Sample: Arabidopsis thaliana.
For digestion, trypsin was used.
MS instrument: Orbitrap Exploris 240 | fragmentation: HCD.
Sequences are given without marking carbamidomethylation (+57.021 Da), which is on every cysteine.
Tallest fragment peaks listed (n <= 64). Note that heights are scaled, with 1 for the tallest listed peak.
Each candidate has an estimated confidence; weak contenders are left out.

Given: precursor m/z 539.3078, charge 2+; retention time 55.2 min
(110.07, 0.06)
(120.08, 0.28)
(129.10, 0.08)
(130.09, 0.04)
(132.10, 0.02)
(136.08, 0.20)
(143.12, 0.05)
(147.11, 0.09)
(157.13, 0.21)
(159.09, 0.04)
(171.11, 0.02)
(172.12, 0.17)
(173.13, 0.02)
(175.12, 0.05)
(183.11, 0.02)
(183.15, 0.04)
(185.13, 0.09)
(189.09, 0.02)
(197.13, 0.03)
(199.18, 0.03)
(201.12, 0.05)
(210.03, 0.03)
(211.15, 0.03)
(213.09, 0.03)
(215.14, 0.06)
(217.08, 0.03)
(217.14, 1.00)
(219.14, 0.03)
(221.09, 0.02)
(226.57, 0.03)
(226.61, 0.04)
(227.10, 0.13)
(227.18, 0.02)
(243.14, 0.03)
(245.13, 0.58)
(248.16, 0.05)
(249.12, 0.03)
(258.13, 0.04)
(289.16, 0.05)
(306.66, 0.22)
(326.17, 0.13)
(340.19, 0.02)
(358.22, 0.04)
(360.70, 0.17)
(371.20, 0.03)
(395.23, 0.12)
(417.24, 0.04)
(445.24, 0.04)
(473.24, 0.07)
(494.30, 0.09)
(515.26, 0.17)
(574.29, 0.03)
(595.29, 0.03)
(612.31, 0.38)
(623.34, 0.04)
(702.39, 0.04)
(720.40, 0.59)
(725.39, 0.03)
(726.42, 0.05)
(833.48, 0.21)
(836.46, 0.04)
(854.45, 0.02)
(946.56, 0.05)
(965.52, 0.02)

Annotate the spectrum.
147.11 [y1+] | 248.16 [y2+] | 395.23 [y3+] | 494.30 [y4+] | 623.34 [y5+] | 720.40 [y6+] | 360.70 [y6++] | 833.48 [y7+] | 417.24 [y7++] | 946.56 [y8+] | 245.13 [b2+] | 358.22 [b3+] | 129.10 [y1-H2O+] | 130.09 [y1-NH3+] | 702.39 [y6-H2O+] | 217.14 [a2+] | 183.15 [int(LP-CO)] | 199.18 [int(LL-CO)] | 211.15 [int(LP)] | 227.10 [int(PE)] | 227.18 [int(LL)] | 249.12 [int(FT)] | 326.17 [int(PEV)] | 340.19 [int(LPE)] | 473.24 [int(PEVF)] | 574.29 [int(PEVFT)] | 120.08 [imm(F)]

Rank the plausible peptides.
1. MLLPEVFTK (99%)

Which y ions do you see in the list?
y1, y2, y3, y4, y5, y6, y7 and y8.

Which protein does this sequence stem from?
Chlorophyll a-b binding protein 4, chloroplastic (LHCA4, P27521), residues 110 to 118; the same sequence is also encoded elsewhere (other genes: 1).

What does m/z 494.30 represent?
Peak m/z 494.30 -> y4+: the last 4 residues (VFTK), charge 1+.

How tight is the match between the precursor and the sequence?
Against the calculated m/z of 539.3043, the error is +6.5 ppm.